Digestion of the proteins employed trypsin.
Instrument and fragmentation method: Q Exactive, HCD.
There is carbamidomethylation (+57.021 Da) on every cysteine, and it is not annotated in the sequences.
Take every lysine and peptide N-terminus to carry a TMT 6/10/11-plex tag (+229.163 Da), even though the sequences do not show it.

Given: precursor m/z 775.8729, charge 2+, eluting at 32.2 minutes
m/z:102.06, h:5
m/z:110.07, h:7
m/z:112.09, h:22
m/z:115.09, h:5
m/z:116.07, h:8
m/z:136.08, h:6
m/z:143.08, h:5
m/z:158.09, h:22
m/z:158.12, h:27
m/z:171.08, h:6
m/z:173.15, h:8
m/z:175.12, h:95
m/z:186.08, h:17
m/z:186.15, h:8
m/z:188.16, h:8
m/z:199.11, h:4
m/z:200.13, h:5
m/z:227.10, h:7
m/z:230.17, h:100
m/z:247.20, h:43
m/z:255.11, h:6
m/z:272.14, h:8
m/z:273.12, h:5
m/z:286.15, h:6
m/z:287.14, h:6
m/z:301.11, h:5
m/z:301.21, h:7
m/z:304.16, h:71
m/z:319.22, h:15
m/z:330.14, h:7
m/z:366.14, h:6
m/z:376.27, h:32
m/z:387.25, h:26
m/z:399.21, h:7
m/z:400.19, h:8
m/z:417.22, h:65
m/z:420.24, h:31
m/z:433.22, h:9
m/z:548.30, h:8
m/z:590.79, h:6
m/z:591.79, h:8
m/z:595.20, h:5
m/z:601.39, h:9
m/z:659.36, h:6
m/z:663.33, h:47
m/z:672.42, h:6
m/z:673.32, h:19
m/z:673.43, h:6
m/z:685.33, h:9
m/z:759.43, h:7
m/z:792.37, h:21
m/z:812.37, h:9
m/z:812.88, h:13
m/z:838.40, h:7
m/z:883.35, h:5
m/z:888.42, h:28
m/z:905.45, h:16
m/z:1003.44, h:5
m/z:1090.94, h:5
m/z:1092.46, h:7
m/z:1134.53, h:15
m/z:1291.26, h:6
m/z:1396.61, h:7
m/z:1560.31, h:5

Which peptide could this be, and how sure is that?
W[+3.9949]QDELNDQNR
Confidence: probable
Also possible: none in contention

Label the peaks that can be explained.
imm(E): 102.06
imm(R-NH3): 112.09
y1-NH3: 158.09
y1: 175.12
cleaved tag: 230.17
y2-NH3: 272.14
y3-H2O: 399.21
y3-NH3: 400.19
y3: 417.22
b1: 420.24
b2: 548.30
b3: 663.33
b4: 792.37
y7: 888.42
b5: 905.45
y8: 1003.44
b7: 1134.53

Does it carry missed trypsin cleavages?
Missed sites: 0.

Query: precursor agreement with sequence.
Theoretical m/z = 775.8735, thus error = -0.7 ppm.

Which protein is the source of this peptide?
Cytosolic endo-beta-N-acetylglucosaminidase (Engase, Q8BX80), residues 274 to 283.

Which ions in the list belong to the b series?
b1, b2, b3, b4, b5 and b7.